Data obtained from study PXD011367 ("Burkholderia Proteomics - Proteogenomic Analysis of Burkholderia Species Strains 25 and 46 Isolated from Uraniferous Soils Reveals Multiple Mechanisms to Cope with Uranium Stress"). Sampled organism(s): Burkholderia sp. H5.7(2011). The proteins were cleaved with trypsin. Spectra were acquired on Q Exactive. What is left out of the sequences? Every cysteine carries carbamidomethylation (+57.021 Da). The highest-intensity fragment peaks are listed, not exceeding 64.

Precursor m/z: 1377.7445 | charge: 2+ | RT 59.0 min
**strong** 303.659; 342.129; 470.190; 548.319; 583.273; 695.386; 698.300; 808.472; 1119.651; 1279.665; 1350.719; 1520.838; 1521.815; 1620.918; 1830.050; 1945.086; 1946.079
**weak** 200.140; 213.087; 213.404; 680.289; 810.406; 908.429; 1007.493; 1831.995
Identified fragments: {"a2": 200.140, "int. PD": 213.087, "int. PDE": 342.129, "int. PDEQ": 470.190, "y4": 548.319, "int. PDEQL": 583.273, "b6-NH3": 680.289, "y5": 695.386, "int. PDEQLD": 698.300, "y6": 808.472, "b7": 810.406, "y9": 1119.651, "y10": 1279.665, "y11": 1350.719, "y13": 1520.838, "y16": 1830.050, "y17": 1945.086, "y17 isotope": 1946.079}
Proposed sequence: NIPDEQLDPLVGIACPTILFPYLR [highly likely]
PTMs: only the fixed ones | Molecular formula: C127H200N30O36S | Calculated monoisotopic mass: 2753.4462 Da | Mass error: +10.2 ppm | Backbone bonds with an ion: 9 of 23 | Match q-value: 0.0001 | Order not fixed by the main ion series: N1-L7, P9-V11, G12-I13, P16-I18, P21-R24